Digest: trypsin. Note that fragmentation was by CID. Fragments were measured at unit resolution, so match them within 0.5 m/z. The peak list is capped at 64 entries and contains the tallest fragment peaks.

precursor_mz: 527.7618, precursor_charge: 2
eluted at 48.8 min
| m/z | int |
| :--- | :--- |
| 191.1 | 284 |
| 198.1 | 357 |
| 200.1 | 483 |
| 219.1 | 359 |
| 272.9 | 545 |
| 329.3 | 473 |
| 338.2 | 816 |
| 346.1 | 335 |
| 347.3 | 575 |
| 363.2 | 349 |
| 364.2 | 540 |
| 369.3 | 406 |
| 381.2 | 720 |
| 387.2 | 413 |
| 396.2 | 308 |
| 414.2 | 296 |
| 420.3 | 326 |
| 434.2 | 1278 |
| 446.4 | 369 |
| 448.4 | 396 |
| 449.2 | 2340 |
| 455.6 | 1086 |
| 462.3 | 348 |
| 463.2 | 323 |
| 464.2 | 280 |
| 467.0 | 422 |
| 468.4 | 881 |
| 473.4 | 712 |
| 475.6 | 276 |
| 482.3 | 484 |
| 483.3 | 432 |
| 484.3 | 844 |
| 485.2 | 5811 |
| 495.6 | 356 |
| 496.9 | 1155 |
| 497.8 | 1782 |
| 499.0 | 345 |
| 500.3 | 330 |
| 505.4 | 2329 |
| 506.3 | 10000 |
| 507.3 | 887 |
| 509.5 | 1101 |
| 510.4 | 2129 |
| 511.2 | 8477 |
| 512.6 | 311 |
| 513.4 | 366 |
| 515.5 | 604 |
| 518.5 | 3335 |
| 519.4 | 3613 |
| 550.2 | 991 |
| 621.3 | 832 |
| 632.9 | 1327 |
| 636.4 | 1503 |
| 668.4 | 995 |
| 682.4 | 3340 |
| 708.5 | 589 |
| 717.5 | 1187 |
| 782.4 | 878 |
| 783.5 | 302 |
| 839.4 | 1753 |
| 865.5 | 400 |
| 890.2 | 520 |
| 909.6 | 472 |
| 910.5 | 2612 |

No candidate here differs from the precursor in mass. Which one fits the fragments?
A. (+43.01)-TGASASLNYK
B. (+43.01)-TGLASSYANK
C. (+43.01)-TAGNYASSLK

Option C. b and y ions that find a matching peak: 5 for A, 4 for B and 14 for C.

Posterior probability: 90%
Matched peaks: 198.1 is b2-H2O; 329.3 is y3-H2O; 347.3 is y3; 369.3 is b4-H2O; 387.2 is b4; 420.3 is y8²⁺; 434.2 is y4; 505.4 is y5; 518.5 is p-H2O²⁺; 550.2 is b5; 621.3 is b6; 668.4 is y6; 782.4 is y7; 783.5 is y7 M+1; 839.4 is y8; 910.5 is y9